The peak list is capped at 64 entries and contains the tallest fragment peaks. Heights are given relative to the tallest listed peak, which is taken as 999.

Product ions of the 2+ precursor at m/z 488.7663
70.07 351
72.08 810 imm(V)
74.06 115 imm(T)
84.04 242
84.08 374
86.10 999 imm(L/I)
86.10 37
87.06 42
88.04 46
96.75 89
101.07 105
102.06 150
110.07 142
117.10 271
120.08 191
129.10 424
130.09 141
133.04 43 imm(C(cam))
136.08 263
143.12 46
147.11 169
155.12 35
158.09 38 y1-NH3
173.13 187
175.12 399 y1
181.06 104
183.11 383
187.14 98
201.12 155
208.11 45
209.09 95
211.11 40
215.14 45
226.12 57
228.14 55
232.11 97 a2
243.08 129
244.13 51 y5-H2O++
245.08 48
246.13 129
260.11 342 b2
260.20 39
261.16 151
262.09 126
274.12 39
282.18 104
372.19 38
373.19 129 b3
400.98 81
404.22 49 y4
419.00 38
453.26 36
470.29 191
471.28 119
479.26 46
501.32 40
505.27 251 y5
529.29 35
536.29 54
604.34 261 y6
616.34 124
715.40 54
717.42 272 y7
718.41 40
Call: VC(cam)LVTGATR (confidence 99%)
Molecular formula: C40H73N13O13S
Calculated monoisotopic mass: 975.5172 Da
Cleavages seen: 5 of 8
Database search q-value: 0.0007
Source protein: Dehydrogenase/reductase SDR family member 1 (TRIADDRAFT_23710, B3RV93)
Position in protein: 8-16
Observed mass: 975.518 Da
Residues whose order the peaks leave open: V1-C2, G6-T8

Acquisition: The sample comes from Trichoplax sp. H2. Experimental condition: material: whole animals. Enzymatic digestion was performed using trypsin. The measurements used Q Exactive as the mass spectrometer and HCD for fragmentation.